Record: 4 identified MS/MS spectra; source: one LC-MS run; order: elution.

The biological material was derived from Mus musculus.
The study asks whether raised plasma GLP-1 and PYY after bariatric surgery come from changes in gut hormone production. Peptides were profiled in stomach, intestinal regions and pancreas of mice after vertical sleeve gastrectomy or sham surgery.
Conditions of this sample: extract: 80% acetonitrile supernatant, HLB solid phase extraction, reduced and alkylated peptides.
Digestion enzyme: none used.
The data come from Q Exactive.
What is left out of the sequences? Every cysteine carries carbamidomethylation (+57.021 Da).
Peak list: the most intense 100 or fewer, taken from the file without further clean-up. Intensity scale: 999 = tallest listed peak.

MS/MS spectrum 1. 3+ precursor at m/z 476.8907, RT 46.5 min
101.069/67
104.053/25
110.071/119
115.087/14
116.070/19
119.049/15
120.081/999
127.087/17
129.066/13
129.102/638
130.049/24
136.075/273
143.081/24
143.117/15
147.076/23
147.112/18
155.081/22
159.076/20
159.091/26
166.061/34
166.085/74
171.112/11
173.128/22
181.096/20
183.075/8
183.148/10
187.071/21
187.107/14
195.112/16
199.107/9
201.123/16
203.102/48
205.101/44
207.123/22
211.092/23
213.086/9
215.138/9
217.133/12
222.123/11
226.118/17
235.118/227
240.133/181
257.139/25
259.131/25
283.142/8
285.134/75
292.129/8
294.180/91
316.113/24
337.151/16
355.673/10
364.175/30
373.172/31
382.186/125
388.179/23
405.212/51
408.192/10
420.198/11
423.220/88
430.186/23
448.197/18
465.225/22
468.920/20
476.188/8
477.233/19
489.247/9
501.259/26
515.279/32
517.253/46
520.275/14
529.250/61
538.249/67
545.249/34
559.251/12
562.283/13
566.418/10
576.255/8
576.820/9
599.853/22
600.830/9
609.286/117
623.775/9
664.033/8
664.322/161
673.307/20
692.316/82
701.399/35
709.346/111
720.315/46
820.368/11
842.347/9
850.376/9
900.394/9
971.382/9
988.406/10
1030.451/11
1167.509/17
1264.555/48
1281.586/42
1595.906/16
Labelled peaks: 166.09: y1, 294.18: y2, 423.22: y3, 538.25: y4, 609.29: y5, 1281.59: y10, 382.19: b3, 529.25: b4, 692.32: b5, 820.37: b6, 405.21: y3-H2O, 720.32: y6-NH3, 1030.45: y8-NH3, 1167.51: y9-NH3, 1264.56: y10-NH3, 364.18: b3-H2O, 623.78: b10-NH3++, 217.13: a2, 501.26: a4, 664.32: a5, 159.08: internal-AD-CO, 187.07: internal-AD, 207.12: internal-PH-CO, 235.12: internal-PH, 257.14: internal-HF-CO, 285.13: internal-HF, 292.13: internal-YQ, 316.11: internal-ADE, 373.17: internal-DEK, 448.20: internal-HFY, 545.25: internal-PHFY, 576.26: internal-HFYQ, 673.31: internal-PHFYQ, 110.07: immonium H, 120.08: immonium F, 136.08: immonium Y
Peptide call: FPHFYQADEKF
Estimated probability: 0.99
Monoisotopic mass: 1427.6510 Da
Backbone bonds with an ion: 9 of 10
Protein's organism: Mus musculus
Neutral mass: 1427.650 Da
Stretches of unproven order: P2-H3

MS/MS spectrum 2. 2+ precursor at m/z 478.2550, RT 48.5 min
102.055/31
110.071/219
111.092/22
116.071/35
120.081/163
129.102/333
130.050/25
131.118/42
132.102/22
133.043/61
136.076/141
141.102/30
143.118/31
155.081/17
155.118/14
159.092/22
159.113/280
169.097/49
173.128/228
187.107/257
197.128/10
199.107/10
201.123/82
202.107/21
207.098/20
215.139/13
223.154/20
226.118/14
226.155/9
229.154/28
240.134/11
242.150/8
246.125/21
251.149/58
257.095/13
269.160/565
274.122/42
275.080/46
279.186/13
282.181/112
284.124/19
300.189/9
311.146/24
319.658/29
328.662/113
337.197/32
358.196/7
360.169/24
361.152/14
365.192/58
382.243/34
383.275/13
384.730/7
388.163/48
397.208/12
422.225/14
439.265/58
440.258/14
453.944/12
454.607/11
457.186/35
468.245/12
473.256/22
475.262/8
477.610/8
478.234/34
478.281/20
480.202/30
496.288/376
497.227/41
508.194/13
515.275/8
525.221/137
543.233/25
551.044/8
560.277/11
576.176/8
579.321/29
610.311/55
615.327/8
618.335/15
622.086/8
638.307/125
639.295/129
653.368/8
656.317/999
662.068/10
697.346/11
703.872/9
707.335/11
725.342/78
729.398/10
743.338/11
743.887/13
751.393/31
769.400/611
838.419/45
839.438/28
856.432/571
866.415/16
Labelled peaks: 132.10: y1, 269.16: y2, 382.24: y3, 439.27: y4, 496.29: y5, 656.32: y6, 328.66: y6++, 769.40: y7, 856.43: y8, 187.11: b2, 300.19: b3, 251.15: y2-H2O, 838.42: y8-H2O, 169.10: b2-H2O, 282.18: b3-H2O, 159.11: a2, 173.13: internal-SI-CO, 201.12: internal-SI, 246.13: internal-IC-CO, 274.12: internal-IC, 275.08: internal-CGG, 361.15: internal-SIC, 365.19: internal-GGIH, 388.16: internal-ICGG, 110.07: immonium H, 133.04: immonium C(cam)
Peptide call: VSICGGIHL
Estimated probability: 0.99
Monoisotopic mass: 954.4957 Da
Backbone bonds with an ion: 8 of 8
Protein's organism: Mus musculus
Neutral mass: 954.495 Da
Stretches of unproven order: none

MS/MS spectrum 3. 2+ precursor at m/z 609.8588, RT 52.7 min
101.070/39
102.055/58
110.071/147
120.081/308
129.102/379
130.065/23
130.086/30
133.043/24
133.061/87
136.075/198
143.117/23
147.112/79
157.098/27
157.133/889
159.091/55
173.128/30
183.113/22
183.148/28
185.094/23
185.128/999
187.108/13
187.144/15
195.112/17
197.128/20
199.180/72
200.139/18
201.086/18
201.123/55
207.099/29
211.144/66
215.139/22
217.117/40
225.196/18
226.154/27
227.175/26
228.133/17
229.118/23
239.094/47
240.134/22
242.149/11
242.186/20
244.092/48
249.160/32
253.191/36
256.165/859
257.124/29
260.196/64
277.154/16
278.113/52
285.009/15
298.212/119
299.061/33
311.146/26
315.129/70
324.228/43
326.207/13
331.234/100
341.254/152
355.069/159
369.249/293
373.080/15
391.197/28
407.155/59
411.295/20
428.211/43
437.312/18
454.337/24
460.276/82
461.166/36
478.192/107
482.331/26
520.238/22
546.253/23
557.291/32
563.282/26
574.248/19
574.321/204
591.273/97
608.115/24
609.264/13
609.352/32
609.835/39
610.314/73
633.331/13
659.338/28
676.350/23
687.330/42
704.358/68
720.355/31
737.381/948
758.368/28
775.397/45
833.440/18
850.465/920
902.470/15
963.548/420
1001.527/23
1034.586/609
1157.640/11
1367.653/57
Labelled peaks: 147.11: y1, 260.20: y2, 331.23: y3, 460.28: y4, 574.32: y5, 737.38: y6, 850.47: y7, 963.55: y8, 1034.59: y9, 185.13: b2, 256.17: b3, 369.25: b4, 482.33: b5, 129.10: y1-H2O, 130.09: y1-NH3, 242.19: y2-H2O, 557.29: y5-NH3, 720.36: y6-NH3, 833.44: y7-NH3, 157.13: a2, 341.25: a4, 454.34: a5, 199.18: internal-LI-CO, 201.09: internal-EA, 227.18: internal-LI, 244.09: internal-NE, 249.16: internal-IY-CO, 277.15: internal-IY, 278.11: internal-YN, 298.21: internal-LAL, 315.13: internal-NEA, 391.20: internal-IYN, 407.16: internal-YNE, 411.30: internal-LALI, 428.21: internal-NEAL, 478.19: internal-YNEA, 520.24: internal-IYNE, 102.06: immonium E, 136.08: immonium Y
Peptide call: ALALIYNEALK
Estimated probability: 0.99
Monoisotopic mass: 1217.7020 Da
Backbone bonds with an ion: 9 of 10
Protein's organism: Mus musculus
Neutral mass: 1217.703 Da
Stretches of unproven order: A1-L2

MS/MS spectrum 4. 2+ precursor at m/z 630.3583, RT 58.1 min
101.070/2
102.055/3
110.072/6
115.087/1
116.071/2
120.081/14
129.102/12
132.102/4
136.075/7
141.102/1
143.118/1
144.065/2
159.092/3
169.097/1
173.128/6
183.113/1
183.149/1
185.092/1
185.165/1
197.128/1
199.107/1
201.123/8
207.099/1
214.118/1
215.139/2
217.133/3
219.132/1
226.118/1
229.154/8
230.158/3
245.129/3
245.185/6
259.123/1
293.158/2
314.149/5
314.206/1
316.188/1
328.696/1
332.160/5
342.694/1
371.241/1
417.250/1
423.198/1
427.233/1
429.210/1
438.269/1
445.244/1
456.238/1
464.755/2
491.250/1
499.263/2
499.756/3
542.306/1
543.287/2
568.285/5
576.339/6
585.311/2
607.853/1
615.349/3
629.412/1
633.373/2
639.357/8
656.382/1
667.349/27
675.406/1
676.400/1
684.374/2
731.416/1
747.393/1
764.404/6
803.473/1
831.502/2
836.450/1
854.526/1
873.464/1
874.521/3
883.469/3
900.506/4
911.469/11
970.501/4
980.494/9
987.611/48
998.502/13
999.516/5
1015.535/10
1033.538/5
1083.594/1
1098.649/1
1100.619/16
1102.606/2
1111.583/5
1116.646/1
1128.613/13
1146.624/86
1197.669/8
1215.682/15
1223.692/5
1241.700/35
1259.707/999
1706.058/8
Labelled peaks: 132.10: y1, 245.19: y2, 576.34: y5, 675.41: y6, 831.50: y7, 987.61: y8, 1116.65: y9, 144.07: b1, 429.21: b3, 585.31: b4, 684.37: b5, 342.69: b5++, 464.76: b7++, 1015.54: b8, 1128.61: b9, 314.21: y3-H2O, 1098.65: y9-H2O, 568.29: b4-NH3, 667.35: b5-NH3, 764.40: b6-NH3, 911.47: b7-NH3, 456.24: b7-NH3++, 998.50: b8-NH3, 499.26: b8-H2O++, 499.76: b8-NH3++, 1111.58: b9-NH3, 116.07: a1, 656.38: a5, 1100.62: a9, 1259.71: precursor, 102.06: immonium E, 120.08: immonium F
Peptide call: [Acetyl]-TERRVPFSLL
Estimated probability: 0.90
Monoisotopic mass: 1258.7034 Da
Backbone bonds with an ion: 8 of 9
Protein's organism: Mus musculus
Neutral mass: 1258.702 Da
Stretches of unproven order: P6-F7